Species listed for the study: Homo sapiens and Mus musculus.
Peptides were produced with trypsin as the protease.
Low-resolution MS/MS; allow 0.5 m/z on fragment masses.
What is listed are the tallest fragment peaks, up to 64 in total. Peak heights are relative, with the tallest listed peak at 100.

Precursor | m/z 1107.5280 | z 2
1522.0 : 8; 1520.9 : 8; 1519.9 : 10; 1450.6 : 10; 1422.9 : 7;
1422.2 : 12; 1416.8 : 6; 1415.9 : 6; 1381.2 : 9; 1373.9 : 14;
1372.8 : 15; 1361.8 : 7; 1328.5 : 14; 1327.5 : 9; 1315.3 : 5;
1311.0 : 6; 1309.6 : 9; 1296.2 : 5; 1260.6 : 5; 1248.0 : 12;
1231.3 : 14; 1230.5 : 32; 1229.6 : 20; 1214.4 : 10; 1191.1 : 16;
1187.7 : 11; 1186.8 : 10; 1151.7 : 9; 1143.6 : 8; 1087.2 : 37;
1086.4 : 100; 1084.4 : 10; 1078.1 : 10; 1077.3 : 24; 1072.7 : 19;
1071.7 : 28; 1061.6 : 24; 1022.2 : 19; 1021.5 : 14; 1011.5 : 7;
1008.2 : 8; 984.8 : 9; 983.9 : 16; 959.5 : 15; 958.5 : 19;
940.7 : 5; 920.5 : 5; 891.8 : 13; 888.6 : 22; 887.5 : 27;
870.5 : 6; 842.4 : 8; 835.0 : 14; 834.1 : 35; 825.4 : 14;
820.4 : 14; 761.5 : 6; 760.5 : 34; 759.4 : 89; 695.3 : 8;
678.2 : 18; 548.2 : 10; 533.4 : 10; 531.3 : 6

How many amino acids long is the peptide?
A total of 17 residues.

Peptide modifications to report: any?
Yes - carbamylation on the N-terminus.

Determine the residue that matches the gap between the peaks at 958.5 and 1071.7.
Delta = 113.2; match: leucine or isoleucine (L/I) (residue mass 113.1).

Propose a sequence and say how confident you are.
{"[Carbamyl]-EFLDFFWDIAKPEQETR": "85%"}

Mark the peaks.
* 531.3 = b4-NH3
* 533.4 = y4
* 548.2 = b4
* 695.3 = b5
* 759.4 = y6
* 760.5 = y6 M+1
* 834.1 = y13 2+
* 842.4 = b6
* 870.5 = y7-NH3
* 887.5 = y7
* 940.7 = y8-H2O
* 958.5 = y8
* 959.5 = y8 M+1
* 1021.5 = y16 2+
* 1071.7 = y9
* 1072.7 = y9 M+1
* 1143.6 = b8
* 1186.8 = y10
* 1309.6 = b10-H2O
* 1327.5 = b10
* 1372.8 = y11
* 1373.9 = y11 M+1
* 1519.9 = y12
* 1520.9 = y12 M+1

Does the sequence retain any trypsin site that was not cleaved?
No.